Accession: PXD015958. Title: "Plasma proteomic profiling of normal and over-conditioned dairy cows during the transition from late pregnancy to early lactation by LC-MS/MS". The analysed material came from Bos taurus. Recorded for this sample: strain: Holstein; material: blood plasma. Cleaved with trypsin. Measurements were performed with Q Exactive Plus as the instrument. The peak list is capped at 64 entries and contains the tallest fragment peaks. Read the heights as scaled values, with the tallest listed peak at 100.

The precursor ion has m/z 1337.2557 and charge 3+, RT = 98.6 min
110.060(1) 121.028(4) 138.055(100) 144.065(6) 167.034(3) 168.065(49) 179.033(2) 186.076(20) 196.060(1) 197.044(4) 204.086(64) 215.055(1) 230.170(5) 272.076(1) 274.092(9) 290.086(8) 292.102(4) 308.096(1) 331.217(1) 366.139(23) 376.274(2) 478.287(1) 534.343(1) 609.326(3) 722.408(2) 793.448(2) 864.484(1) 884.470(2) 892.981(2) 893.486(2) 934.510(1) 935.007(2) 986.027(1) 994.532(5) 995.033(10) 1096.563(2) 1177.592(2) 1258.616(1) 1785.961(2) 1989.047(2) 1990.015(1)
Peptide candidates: unknown